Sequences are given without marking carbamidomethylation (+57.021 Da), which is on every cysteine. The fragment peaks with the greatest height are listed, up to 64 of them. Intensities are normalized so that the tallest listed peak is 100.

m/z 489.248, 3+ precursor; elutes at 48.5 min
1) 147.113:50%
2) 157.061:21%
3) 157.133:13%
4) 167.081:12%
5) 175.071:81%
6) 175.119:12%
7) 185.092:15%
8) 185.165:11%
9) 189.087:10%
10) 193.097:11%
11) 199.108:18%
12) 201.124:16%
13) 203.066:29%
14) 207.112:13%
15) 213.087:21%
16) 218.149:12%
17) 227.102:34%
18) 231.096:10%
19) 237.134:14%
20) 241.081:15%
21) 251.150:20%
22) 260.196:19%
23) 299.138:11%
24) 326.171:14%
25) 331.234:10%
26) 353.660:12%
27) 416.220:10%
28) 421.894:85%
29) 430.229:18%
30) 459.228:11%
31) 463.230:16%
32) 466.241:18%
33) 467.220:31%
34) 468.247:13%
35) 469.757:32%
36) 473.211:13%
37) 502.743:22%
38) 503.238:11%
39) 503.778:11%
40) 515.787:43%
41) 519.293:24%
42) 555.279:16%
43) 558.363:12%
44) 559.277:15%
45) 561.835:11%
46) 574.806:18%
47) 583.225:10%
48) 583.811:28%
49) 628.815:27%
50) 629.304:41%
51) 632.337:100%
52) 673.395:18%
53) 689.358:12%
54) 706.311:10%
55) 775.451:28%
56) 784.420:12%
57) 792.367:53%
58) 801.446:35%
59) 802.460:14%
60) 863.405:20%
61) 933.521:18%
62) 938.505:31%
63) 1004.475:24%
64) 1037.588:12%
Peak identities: {"y1": 147.113, "a2": 175.071, "b2": 203.066, "y2": 260.196, "PEV internal": 326.171, "y3": 331.234, "y11^3+": 421.894, "PEVH internal": 463.230, "y8^2+": 469.757, "y9^2+": 519.293, "y5": 558.363, "y10-18^2+": 574.806, "y10^2+": 583.811, "y11^2+": 632.337, "PEVHQD internal": 706.311, "y7-17": 784.420, "y7": 801.446, "y8": 938.505}
Top candidate: DSPEVHQDLNALK
Chance of being right: 99%
Molecular formula: C62H100N18O23
Share of listed intensity explained: 43%
Cleavages seen: 9 of 12
Protein match: Mediator of RNA polymerase II transcription subunit 9 (MED9, Q9NWA0)
Organism: Homo sapiens
Observed mass: 1464.722 Da
Stretches of unproven order: D1-S2, Q7-D8, L9-N10

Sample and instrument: Origin (species): Homo sapiens. Recorded for this sample: strain: NB4; material: cells; medium: RPMI-1640; method: label-free nanoLC-MS/MS, Q Exactive, Top10 HCD. Peptides were generated by digestion with trypsin. Fragment ions were generated by HCD.